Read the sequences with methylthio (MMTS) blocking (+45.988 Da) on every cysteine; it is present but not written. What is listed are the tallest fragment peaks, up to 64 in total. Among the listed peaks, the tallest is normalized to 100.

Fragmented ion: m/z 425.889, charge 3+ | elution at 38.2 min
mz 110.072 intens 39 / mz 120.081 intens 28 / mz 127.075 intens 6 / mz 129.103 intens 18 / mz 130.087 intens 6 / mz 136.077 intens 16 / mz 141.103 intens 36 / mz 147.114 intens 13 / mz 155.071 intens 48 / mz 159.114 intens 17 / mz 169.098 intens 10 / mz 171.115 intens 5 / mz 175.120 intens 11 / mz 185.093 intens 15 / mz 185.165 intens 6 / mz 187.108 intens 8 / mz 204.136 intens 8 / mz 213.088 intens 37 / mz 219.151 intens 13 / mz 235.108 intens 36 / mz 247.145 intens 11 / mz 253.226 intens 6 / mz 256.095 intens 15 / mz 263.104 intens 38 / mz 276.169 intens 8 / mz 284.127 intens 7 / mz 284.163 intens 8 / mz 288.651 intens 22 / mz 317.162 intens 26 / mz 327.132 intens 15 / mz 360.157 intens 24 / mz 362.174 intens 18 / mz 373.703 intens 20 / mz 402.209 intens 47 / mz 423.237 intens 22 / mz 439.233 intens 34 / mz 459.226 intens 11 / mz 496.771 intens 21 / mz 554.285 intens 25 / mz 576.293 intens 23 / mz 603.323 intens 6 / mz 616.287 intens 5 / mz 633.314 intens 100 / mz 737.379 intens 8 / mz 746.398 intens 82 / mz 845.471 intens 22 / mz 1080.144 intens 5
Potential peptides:
  APDFVIGHYTR - 99%
Mods: none; Molecular formula: C59H86N16O16; Matched intensity: 81%; Backbone bonds with an ion: 10 of 10; From protein: Uncharacterized protein YOR385W (YOR385W, Q08909); Position in protein: 223-233; Species: Saccharomyces cerevisiae; Measured neutral mass: 1274.645 Da
Explained peaks: 110.072 [imm H], 120.081 [imm F], 136.077 [imm Y], 141.103 [a2+], 169.098 [b2+], 171.115 [internal IG], 175.120 [y1+], 185.093 [internal PD-CO], 213.088 [internal PD], 219.151 [internal FV-CO], 235.108 [internal DF-CO], 247.145 [internal FV], 263.104 [internal DF], 276.169 [y2+], 284.127 [b3+], 288.651 [y4++], 317.162 [y5++], 360.157 [internal PDF], 362.174 [internal DFV], 373.703 [y6++], 402.209 [y10+++], 423.237 [y7++], 439.233 [y3+], 459.226 [internal PDFV], 496.771 [y8++], 554.285 [y9++], 576.293 [y4+], 616.287 [y5-NH3+], 633.314 [y5+], 746.398 [y6+], 845.471 [y7+]

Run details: Organism: Saccharomyces cerevisiae. The study screens AMPylated (and phosphorylated) proteins in yeast mitochondria from wild-type cells and cells lacking the SelO-family AMPylase Fmp40. Percoll-purified mitochondria from both strains were analysed label-free, alongside Trx3-myc pull-downs from both backgrounds. A role for Atp16 serine 29 modification in ATP synthase coupling was then tested with point mutants. Recorded for this sample: material: mitochondria; method: Orbitrap Exploris 480, DDA positive mode. The protease used was trypsin.